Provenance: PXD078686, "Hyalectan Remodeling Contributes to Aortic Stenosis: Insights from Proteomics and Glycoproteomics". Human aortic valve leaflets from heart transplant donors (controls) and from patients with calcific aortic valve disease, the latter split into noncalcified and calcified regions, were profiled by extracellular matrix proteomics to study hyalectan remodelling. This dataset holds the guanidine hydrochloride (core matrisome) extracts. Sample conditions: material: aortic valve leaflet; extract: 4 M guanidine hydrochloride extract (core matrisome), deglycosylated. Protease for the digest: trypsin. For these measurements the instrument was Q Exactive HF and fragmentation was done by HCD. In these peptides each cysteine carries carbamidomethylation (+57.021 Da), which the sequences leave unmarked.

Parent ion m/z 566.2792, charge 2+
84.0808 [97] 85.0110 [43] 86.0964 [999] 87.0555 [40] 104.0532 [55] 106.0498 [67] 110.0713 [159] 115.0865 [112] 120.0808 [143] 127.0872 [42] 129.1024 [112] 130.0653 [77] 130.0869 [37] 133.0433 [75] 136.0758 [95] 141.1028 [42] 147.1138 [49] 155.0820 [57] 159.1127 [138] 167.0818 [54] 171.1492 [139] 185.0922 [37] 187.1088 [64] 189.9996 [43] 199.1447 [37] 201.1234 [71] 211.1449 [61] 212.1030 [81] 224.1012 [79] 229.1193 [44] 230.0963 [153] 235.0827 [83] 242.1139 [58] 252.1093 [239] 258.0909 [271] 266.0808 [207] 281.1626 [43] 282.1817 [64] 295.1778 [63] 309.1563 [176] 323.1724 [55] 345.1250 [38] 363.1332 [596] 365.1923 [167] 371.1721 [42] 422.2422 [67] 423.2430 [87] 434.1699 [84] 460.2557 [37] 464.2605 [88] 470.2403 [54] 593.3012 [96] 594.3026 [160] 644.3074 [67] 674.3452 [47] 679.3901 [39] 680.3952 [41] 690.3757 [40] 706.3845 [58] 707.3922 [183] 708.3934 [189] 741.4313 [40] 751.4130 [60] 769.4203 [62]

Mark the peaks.
y(1) +S	106.0498
y(2) +C	266.0808
y(3) +P	363.1332
y(4) +A	434.1699
y(6) +PL	644.3074
b(2) +GP	155.0820
b(3) +S	242.1139
b(8)	769.4203
y(3)-H2O	345.1250
b(3)-H2O	224.1012
b(4)-H2O	323.1724
b(5)-H2O	470.2403
b(8)-H2O	751.4130
a(2)	127.0872
a(8)	741.4313
internal-PLA	282.1817
immonium L/I	86.0964
immonium F	120.0808
immonium C(cam)	133.0433

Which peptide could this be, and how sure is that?
1) GPSVFPLAPCS 99%

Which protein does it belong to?
Immunoglobulin heavy constant gamma 2 (IGHG2, P01859), residues 5 to 15; it is shared, with other genes numbering 2.

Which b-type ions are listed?
b2, b3 and b8.